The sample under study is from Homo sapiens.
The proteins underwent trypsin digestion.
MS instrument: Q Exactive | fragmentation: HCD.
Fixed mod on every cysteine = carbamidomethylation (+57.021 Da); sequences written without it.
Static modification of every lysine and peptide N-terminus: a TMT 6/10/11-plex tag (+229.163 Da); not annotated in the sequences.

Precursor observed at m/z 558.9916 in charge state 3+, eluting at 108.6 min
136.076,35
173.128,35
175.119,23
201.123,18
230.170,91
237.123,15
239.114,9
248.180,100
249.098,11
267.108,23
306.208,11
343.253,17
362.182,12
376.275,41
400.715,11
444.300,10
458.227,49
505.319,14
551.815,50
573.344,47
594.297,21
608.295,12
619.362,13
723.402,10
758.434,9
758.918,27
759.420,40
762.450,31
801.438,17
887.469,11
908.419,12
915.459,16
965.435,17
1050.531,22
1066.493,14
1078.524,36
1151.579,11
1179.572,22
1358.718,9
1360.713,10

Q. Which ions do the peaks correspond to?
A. 376.275 = y_1, 505.319 = y_2, 619.362 = y_3, 551.815 = y_7²⁺, 343.253 = b_1, 444.300 = b_2, 573.344 = b_3, 801.438 = b_5, 758.434 = y_4-NH3, 230.170 = cleaved tag

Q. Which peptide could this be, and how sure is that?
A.
* LTEPMVRNEK: almost certain, 99%